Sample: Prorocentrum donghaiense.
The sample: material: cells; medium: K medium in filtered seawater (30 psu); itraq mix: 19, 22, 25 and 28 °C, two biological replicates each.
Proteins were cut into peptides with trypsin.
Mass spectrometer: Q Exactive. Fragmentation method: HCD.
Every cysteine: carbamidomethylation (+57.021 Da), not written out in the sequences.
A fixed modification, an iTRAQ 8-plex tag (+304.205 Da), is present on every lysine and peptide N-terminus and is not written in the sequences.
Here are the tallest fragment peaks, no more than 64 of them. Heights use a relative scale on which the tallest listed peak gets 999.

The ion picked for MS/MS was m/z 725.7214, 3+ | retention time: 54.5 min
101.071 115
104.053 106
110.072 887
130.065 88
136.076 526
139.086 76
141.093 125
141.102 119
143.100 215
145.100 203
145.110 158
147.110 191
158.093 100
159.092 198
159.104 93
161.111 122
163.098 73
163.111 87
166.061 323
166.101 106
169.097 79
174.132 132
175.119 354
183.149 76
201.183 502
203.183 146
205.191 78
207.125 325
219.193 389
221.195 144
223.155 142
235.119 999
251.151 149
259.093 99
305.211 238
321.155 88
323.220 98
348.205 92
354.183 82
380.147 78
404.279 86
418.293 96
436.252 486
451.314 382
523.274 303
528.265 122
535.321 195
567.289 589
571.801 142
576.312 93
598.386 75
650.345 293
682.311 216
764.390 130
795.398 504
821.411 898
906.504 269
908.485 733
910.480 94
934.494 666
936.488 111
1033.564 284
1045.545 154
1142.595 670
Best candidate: MVDGGGLVPHLLDTQYR (99%)
Modifications: only the fixed ones
Chemical formula: C89[13C]7H155N26[15N]O28S
Intensity explained: 69%
Bond coverage: 13 of 16
Protein: Uncharacterized protein (PCOR1329_LOCUS57941, A0ABN9VH28)
Ion assignments: 101.07 is immonium Q; 104.05 is immonium M; 110.07 is immonium H; 136.08 is immonium Y; 158.09 is y1-NH3; 175.12 is y1; 207.13 is int PH-CO; 223.16 is int HL-CO; 235.12 is int PH; 251.15 is int HL; 305.21 is cleaved tag; 321.16 is y2-NH3; 348.21 is int PHL; 436.25 is b1; 523.27 is y8++; 535.32 is b2; 567.29 is y4; 571.80 is y9++; 576.31 is int PHLLD; 650.35 is b3; 682.31 is y5; 764.39 is b5; 795.40 is y6; 821.41 is b6; 906.50 is a7; 908.49 is y7; 910.48 is b15-H2O++; 934.49 is b7; 1033.56 is b8; 1045.55 is y8; 1142.60 is y9